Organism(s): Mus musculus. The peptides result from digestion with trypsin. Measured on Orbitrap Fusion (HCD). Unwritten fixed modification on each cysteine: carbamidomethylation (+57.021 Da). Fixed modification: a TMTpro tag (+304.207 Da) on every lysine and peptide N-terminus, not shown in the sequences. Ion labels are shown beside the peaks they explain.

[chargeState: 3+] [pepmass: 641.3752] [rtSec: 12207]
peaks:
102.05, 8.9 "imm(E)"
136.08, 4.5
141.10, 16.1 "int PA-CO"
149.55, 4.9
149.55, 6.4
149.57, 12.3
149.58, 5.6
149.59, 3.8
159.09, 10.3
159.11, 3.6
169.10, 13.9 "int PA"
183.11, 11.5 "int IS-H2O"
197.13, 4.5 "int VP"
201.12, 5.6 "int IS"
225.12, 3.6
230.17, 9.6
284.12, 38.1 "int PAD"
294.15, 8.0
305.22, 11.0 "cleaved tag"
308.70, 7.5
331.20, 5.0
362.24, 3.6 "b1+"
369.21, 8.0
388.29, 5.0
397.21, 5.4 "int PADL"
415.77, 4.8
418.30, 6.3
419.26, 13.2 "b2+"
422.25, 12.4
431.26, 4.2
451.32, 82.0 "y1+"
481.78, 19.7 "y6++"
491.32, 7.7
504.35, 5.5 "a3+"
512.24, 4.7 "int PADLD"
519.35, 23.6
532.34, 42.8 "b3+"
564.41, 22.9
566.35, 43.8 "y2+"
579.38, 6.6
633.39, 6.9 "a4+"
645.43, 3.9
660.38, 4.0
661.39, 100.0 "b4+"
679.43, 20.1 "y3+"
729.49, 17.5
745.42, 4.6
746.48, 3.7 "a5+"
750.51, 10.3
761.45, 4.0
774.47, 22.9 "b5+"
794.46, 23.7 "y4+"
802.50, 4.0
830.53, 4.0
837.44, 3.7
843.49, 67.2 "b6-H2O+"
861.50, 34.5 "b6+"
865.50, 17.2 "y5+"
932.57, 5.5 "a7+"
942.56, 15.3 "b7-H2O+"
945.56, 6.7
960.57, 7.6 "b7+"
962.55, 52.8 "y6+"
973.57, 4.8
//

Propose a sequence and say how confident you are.
GGLEISVPADLDK
ID confidence: 0.99

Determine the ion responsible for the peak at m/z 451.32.
m/z 451.32 is assigned as y1+, that is, the last residue (K), charge 1+.

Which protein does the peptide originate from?
Utrophin (Utrn, E9Q6R7), residues 2219 to 2231.